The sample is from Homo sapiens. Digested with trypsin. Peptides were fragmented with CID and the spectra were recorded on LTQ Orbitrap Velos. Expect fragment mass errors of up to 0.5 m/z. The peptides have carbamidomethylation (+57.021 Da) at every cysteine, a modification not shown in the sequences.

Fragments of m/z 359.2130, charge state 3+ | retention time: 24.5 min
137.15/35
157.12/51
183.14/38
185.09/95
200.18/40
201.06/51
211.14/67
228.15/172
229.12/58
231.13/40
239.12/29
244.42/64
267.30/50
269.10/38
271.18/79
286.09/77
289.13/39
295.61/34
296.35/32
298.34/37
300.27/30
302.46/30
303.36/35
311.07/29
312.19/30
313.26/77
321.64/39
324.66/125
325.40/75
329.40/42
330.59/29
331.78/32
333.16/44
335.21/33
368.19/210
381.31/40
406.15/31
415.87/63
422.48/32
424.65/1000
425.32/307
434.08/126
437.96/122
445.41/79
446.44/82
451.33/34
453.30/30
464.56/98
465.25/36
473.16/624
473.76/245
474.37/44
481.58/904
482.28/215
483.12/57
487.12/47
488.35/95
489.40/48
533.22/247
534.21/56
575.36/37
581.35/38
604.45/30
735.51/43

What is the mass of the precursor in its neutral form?
1074.617 Da, which is the difference m/z − 1.00728 multiplied by 3.

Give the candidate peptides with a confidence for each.
LNLSTR(+10.01)PEK(+8.01)
Estimated confidence: 0.99
Lower-ranked matches: nothing close

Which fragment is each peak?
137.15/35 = ?
157.12/51 = ?
183.14/38 = ?
185.09/95 = ?
200.18/40 = a2
201.06/51 = ?
211.14/67 = ?
228.15/172 = b2
229.12/58 = ?
231.13/40 = ?
239.12/29 = ?
244.42/64 = ?
267.30/50 = ?
269.10/38 = ?
271.18/79 = ?
286.09/77 = ?
289.13/39 = ?
295.61/34 = ?
296.35/32 = ?
298.34/37 = ?
300.27/30 = ?
302.46/30 = ?
303.36/35 = ?
311.07/29 = ?
312.19/30 = ?
313.26/77 = a3
321.64/39 = ?
324.66/125 = y5²⁺
325.40/75 = ?
329.40/42 = ?
330.59/29 = ?
331.78/32 = ?
333.16/44 = ?
335.21/33 = ?
368.19/210 = y6²⁺
381.31/40 = y3
406.15/31 = ?
415.87/63 = ?
422.48/32 = ?
424.65/1000 = y7²⁺
425.32/307 = ?
434.08/126 = ?
437.96/122 = ?
445.41/79 = ?
446.44/82 = ?
451.33/34 = ?
453.30/30 = ?
464.56/98 = ?
465.25/36 = ?
473.16/624 = ?
473.76/245 = ?
474.37/44 = ?
481.58/904 = y8²⁺
482.28/215 = ?
483.12/57 = ?
487.12/47 = ?
488.35/95 = ?
489.40/48 = ?
533.22/247 = ?
534.21/56 = ?
575.36/37 = ?
581.35/38 = ?
604.45/30 = ?
735.51/43 = y6

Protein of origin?
Threonine--tRNA ligase 1, cytoplasmic (TARS1, P26639), residues 496 to 504.

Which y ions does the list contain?
y3, y5, y6, y7 and y8.

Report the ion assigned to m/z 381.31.
The peak at m/z 381.31 is the ion y3, which here means the last 3 residues (PEK), charge 1+.

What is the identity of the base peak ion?
m/z 424.65 represents y7²⁺, namely the last 7 residues (LSTRPEK), charge 2+.